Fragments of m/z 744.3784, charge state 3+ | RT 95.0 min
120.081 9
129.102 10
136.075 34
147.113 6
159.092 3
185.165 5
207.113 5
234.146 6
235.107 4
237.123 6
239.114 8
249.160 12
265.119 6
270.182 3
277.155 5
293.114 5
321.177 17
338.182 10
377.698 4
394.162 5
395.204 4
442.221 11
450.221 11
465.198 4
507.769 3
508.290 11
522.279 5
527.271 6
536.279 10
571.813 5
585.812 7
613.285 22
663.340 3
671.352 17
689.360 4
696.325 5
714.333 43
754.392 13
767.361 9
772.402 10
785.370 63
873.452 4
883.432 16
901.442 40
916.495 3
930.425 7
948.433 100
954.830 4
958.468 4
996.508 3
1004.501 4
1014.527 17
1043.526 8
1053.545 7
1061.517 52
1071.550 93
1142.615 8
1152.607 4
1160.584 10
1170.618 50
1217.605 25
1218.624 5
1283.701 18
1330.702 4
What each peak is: {"y1": 147.113, "y2": 234.146, "y3": 321.177, "y4": 450.221, "y5": 613.285, "y6": 714.333, "y7": 785.370, "y8": 948.433, "y9": 1061.517, "y10": 1160.584, "y11": 1217.605, "y12": 1330.702, "b2": 239.114, "b3": 338.182, "b4": 395.204, "b5": 508.290, "b6": 671.352, "b7": 772.402, "b8": 901.442, "b9": 1014.527, "b9 2+": 507.769, "b10": 1071.550, "b10 2+": 536.279, "b11": 1170.618, "b11 2+": 585.812, "b12": 1283.701, "y1-H2O": 129.102, "y6-H2O": 696.325, "y7-H2O": 767.361, "y8-H2O": 930.425, "b7-H2O": 754.392, "b7-H2O 2+": 377.698, "b8-H2O": 883.432, "b8-H2O 2+": 442.221, "b9-H2O": 996.508, "b10-H2O": 1053.545, "b10-H2O 2+": 527.271, "b11-H2O": 1152.607, "a8": 873.452, "a11": 1142.615, "internal YA-CO": 207.113, "internal YA": 235.107, "internal YT-CO": 237.123, "internal LY-CO": 249.160, "internal YT": 265.119, "internal VGL": 270.182, "internal LY": 277.155, "internal YE": 293.114, "internal YTE": 394.162, "internal ATYE": 465.198, "imm. Y": 136.075}
Candidate: THVGLYTELGVLYATYESSK
Assignment confidence: high, 99%
PTMs: none | Calculated mass: 2230.1158 Da | Mass error: -1.1 ppm | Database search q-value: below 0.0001 | Protein match: Clathrin heavy chain (TGME49_290950, S8G8J0) | Residues: 1351-1370 | Stretches of unproven order: T1-H2

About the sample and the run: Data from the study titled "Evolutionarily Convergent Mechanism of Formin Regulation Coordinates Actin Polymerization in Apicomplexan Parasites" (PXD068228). The material is from Toxoplasma gondii ME49. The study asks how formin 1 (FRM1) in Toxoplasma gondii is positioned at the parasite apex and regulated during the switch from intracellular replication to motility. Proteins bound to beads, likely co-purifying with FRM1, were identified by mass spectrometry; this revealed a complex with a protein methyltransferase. The sample: strain: ME49; extract: in-gel tryptic digest. Digest: trypsin. Note that the instrument was Orbitrap Eclipse.